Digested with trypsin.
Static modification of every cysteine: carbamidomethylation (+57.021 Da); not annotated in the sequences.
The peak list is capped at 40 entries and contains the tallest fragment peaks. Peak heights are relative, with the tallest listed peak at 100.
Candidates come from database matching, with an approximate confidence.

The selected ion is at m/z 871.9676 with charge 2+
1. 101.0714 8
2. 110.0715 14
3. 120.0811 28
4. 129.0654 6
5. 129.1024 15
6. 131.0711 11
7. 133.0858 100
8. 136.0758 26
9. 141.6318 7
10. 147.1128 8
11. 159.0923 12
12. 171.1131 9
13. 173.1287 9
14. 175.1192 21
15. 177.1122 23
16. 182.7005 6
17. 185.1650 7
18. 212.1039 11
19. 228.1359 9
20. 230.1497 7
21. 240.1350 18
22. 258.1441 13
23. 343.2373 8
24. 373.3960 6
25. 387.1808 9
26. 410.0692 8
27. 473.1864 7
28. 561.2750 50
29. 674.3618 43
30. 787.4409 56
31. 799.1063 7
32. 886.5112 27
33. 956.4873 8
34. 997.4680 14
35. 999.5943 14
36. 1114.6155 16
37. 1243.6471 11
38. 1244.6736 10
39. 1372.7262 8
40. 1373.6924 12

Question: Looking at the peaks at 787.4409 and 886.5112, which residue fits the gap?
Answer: The spacing comes out at 99.0703. That corresponds to valine (V), residue mass 99.0684.

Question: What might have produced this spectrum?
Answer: LGSLEEDLVLIGNTGGR (0.99)

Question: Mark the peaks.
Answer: 175.1192: y1, 561.2750: y6, 674.3618: y7, 787.4409: y8, 886.5112: y9, 999.5943: y10, 1114.6155: y11, 1243.6471: y12, 1372.7262: y13, 171.1131: b2, 258.1441: b3, 956.4873: b9, 240.1350: b3-18, 230.1497: a3